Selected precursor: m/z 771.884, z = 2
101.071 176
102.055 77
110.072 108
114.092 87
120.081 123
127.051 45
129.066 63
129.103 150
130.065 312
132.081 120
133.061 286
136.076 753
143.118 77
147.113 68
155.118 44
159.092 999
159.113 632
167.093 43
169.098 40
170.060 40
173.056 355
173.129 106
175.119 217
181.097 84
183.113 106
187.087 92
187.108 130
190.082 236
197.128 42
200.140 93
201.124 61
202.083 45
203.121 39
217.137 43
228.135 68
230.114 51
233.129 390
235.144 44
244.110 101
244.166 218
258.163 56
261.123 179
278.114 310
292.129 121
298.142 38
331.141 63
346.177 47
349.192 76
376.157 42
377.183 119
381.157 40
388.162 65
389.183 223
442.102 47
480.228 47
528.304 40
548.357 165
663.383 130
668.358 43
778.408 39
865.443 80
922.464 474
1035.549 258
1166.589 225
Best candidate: GGYVMLGSDDFLLR 99%
Mods: none | Calculated monoisotopic mass: 1541.7548 Da | Intensity explained: 30% | Cleavages seen: 9 of 13 | Precursor neutral mass: 1541.753 Da
Fragment matches: imm Y = 136.076, y8 = 922.464, b3 = 278.114, y9 = 1035.549, y10 = 1166.589, y1 = 175.119, y4 = 548.357, y5 = 663.383, imm F = 120.081, b4 = 377.183, y7 = 865.443, y6 = 778.408

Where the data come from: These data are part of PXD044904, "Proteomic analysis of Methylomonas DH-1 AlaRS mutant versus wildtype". The biological material was derived from Methylomonas sp. Recorded for this sample: strain: DH-1; material: cells; medium: nitrate mineral salts medium with 20% methane. For digestion, trypsin was used. Which instrument and fragmentation? Q Exactive Plus and HCD.